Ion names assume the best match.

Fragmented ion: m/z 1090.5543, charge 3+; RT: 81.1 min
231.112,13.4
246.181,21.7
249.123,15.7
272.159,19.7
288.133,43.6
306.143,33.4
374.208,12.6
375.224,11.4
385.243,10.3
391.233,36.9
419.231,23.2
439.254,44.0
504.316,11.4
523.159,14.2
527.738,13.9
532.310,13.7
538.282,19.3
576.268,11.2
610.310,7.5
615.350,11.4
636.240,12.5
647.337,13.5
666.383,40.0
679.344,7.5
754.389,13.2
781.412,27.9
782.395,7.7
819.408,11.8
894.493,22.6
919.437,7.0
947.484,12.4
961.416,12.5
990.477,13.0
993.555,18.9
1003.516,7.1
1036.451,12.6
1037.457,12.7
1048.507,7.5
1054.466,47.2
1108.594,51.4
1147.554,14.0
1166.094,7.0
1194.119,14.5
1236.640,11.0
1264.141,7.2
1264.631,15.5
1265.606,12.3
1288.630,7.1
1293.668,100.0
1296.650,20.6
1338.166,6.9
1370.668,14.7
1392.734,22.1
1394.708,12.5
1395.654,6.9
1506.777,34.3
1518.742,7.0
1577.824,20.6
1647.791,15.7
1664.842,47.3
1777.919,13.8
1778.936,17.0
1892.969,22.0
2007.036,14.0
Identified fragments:
  246.18 y2+
  375.22 y3+
  538.28 y4+
  666.38 y5+
  781.41 y6+
  894.49 y7+
  993.56 y8+
  1108.59 y9+
  1236.64 y10+
  1293.67 y11+
  647.34 y11++
  1392.73 y12+
  1506.78 y13+
  1577.82 y14+
  1664.84 y15+
  1777.92 y16+
  1892.97 y17+
  1003.52 y18++
  1194.12 y22++
  249.12 b2+
  306.14 b3+
  419.23 b4+
  532.31 b5+
  679.34 b6+
  1054.47 b10+
  1264.63 b12+
  610.31 y10-NH3++
  1647.79 y15-NH3+
  231.11 b2-H2O+
  288.13 b3-H2O+
  615.35 b6-CH4SO+
  819.41 b8-CH4SO+
  1036.45 b10-H2O+
  1037.46 b10-NH3+
  391.23 a4+
  504.32 a5+
  272.16 int. TGL
  374.21 int. LLM(ox)
  385.24 int. TGLL
  439.25 int. PLLD
  1778.94 y16+ 13C
Interpretation: FTGLLM(ox)GM(ox)GNPLLDISANVGQDVLDKYEVK
Match confidence: 0.99
Theoretical neutral mass: 3268.6360 Da | Mass error: +1.6 ppm | Explained intensity: 79% | Bonds covered: 24 of 29 | Source protein: Adenosine kinase (PHATRDRAFT_51242, B7GCE4) | Position in protein: 4-33 | Observed mass: 3268.641 Da

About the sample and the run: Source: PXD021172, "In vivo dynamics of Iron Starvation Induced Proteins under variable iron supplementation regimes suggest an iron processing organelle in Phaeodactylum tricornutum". This sample is of Phaeodactylum tricornutum origin. Sample conditions: material: cells. Proteolysis was carried out with trypsin. MS/MS acquired on Q Exactive Plus.